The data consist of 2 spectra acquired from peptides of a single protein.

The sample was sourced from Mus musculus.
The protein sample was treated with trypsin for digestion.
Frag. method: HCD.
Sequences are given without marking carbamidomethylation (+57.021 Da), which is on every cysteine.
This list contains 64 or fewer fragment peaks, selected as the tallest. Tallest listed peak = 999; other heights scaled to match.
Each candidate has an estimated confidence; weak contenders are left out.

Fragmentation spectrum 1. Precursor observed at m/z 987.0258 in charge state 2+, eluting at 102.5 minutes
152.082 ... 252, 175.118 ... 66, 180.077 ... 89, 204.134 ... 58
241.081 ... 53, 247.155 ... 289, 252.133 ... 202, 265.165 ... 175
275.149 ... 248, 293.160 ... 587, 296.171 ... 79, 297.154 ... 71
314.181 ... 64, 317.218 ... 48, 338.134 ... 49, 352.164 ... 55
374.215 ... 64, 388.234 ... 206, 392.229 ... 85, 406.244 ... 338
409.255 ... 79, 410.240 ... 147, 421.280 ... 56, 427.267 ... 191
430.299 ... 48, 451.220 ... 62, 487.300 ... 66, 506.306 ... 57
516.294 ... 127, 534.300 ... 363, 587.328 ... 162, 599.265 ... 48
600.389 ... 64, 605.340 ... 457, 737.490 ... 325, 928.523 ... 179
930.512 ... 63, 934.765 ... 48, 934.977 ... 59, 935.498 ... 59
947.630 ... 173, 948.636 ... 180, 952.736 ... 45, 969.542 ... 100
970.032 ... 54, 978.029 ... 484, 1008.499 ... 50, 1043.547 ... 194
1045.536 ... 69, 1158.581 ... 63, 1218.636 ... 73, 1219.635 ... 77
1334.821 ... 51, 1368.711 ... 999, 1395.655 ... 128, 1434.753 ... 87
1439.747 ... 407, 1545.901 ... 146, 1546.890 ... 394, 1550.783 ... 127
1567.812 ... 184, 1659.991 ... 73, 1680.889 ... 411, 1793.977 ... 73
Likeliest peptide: [+42.0106]-HLLQAPLDDAQEILQAR
Assignment confidence: high, 85%
Fragment assignments:
m/z 152.082: a1+
m/z 175.118: y1+
m/z 180.077: b1+
m/z 265.165: a2+
m/z 275.149: b2-H2O+
m/z 293.160: b2+
m/z 297.154: internal QAP
m/z 374.215: y3+
m/z 388.234: b3-H2O+
m/z 406.244: b3+
m/z 410.240: internal LQAP
m/z 487.300: y4+
m/z 506.306: a4+
m/z 516.294: b4-H2O+
m/z 534.300: b4+
m/z 587.328: b5-H2O+
m/z 600.389: y5+
m/z 605.340: b5+
m/z 928.523: y8+
m/z 930.512: b8+
m/z 978.029: precursor-H2O++
m/z 1043.547: y9+
m/z 1045.536: b9+
m/z 1158.581: y10+
m/z 1368.711: y12+
m/z 1439.747: y13+
m/z 1550.783: y14-NH3+
m/z 1567.812: y14+
m/z 1680.889: y15+
m/z 1793.977: y16+

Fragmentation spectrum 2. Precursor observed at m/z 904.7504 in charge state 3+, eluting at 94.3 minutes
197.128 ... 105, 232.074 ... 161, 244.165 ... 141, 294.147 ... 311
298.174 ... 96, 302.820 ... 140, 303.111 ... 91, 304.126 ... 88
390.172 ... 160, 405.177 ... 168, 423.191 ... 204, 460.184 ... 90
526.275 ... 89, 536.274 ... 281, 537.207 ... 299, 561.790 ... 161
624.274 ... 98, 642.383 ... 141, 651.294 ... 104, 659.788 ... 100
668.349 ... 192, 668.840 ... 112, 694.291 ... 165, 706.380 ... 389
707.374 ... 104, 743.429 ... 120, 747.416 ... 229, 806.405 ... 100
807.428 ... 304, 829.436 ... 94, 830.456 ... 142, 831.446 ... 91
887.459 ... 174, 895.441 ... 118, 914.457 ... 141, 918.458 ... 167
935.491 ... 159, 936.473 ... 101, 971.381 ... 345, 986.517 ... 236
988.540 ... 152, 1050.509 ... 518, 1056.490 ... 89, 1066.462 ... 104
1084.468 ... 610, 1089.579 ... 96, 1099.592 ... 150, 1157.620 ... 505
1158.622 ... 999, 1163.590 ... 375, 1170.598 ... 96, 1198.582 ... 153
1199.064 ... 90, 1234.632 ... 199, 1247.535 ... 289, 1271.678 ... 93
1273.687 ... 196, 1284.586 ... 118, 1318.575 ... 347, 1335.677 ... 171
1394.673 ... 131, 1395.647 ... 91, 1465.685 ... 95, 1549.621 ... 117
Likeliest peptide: TATN[+0.9840]GHCIDIYACALDQTGLLEM[+15.9949]K
Assignment confidence: high, 90%
Fragment assignments:
m/z 232.074: internal AC
m/z 294.147: y2+
m/z 303.111: internal ACA
m/z 405.177: y3-H2O+
m/z 423.191: y3+
m/z 460.184: internal CALD
m/z 536.274: y4+
m/z 624.274: b11++
m/z 642.383: y6-CH4SO+
m/z 659.788: b12++
m/z 706.380: y6+
m/z 743.429: y7-CH4SO+
m/z 807.428: y7+
m/z 918.458: y8-NH3+
m/z 935.491: y8+
m/z 971.381: b9+
m/z 986.517: y9-CH4SO+
m/z 1050.509: y9+
m/z 1056.490: y18-H2O++
m/z 1066.462: b10-H2O+
m/z 1084.468: b10+
m/z 1099.592: y10-CH4SO+
m/z 1163.590: y10+
m/z 1234.632: y11+
m/z 1247.535: b11+
m/z 1318.575: b12+
m/z 1394.673: y12+
m/z 1465.685: y13+
m/z 1549.621: b14+

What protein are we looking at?
Protein transport protein Sec23B (Sec23b, Q9D662).

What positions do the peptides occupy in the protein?
TATNGHCIDIYACALDQTGLLEMK (340-363), HLLQAPLDDAQEILQAR (685-701).

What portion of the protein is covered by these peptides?
5% coverage, from 41 of 767 residues.